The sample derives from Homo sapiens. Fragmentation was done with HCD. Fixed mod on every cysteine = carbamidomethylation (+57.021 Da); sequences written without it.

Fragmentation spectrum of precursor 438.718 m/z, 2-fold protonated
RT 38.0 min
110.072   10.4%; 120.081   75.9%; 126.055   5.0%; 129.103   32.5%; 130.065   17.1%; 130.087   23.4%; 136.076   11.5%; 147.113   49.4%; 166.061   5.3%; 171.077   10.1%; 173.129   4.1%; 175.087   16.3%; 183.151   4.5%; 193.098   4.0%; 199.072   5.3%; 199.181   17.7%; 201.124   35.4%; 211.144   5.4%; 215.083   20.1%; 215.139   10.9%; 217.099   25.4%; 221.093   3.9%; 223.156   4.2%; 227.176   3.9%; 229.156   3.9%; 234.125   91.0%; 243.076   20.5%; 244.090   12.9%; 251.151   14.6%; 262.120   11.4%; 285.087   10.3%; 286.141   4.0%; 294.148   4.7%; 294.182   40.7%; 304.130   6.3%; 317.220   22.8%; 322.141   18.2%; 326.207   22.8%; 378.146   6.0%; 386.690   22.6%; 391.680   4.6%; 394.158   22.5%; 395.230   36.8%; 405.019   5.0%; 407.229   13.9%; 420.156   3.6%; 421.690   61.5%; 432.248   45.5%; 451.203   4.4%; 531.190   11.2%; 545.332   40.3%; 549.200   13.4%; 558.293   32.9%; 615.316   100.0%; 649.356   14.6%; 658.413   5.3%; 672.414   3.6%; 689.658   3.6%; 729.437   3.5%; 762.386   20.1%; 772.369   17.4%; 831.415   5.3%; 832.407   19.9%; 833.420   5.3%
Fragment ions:
120.081 → Imm-F
129.103 → y1-18
130.087 → y1-17
136.076 → Imm-Y
147.113 → y1
193.098 → int. GY-28
221.093 → int. GY
234.125 → a2
262.120 → b2
294.182 → y2
304.130 → int. GYT-18
322.141 → int. GYT
395.230 → y3
558.293 → y4
615.316 → y5
762.386 → y6
Best hit: NFGYTFK (99%)
Modifications: none
Molecular formula: C43H57N9O11
Bonds covered: 6 of 6
Protein match: Tryptophan 2,3-dioxygenase (TDO2, P48775)
Residues: 10-16
Organism: Homo sapiens
Order taken from the database: none